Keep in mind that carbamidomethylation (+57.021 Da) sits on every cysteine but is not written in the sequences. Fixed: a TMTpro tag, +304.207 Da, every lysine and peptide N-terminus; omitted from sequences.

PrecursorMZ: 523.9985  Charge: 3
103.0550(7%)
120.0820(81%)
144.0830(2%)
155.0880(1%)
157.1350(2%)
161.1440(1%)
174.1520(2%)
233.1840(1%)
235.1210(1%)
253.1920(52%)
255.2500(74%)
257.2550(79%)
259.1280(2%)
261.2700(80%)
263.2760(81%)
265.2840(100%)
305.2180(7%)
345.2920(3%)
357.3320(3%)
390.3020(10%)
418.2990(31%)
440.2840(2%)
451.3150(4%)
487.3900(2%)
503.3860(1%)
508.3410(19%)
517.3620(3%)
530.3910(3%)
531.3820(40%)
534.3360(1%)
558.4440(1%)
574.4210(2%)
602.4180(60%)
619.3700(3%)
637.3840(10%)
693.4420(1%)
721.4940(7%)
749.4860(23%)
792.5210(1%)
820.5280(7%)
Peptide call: IIAFALEGK [confident, 99%]
Molecular formula: C62[13C]14H126N12[15N]4O18
Precursor mass error: -3.2 ppm
Explained intensity: 37%
Backbone bonds with an ion: 8 of 8
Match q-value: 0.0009
Neutral mass: 1568.974 Da
Peak labels:
Imm-F	120.0820
a1+	390.3020
b1+	418.2990
y1+	451.3150
a2+	503.3860
y2+	508.3410
b2+	531.3820
a3+	574.4210
b3+	602.4180
y3-H2O+	619.3700
y3+	637.3840
a4+	721.4940
b4+	749.4860
b5+	820.5280

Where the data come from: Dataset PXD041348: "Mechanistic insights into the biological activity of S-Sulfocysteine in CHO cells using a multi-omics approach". The biological source of the sample is Cricetulus griseus. The sample: run type: fraction series; strain: CHO-K1 GS; material: cells; extract: tryptic peptides, high pH reversed-phase fraction; fraction: fraction 4. Proteins were digested with trypsin. Acquisition instrument: timsTOF Pro.